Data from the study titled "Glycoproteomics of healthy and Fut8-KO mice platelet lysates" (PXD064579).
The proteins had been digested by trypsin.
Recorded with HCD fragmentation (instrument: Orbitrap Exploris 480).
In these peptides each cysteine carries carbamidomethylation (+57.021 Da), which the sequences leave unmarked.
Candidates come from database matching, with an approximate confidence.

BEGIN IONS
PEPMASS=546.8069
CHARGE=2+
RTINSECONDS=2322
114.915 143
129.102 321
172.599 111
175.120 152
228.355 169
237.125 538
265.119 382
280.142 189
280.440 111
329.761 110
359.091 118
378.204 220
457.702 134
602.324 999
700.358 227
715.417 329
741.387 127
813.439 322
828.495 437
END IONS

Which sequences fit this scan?
TYLLPDKSR [99%]

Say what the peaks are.
y5	602.324
a2	237.125
y7	828.495
b2	265.119
y6	715.417
b3	378.204
y1	175.120

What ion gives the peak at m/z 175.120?
The peak at m/z 175.120 comes from y1, that is, the last residue (R), charge 1+.

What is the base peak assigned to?
m/z 602.324 is labelled y5, which refers to the last 5 residues (PDKSR), charge 1+.

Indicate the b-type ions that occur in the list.
b2 and b3.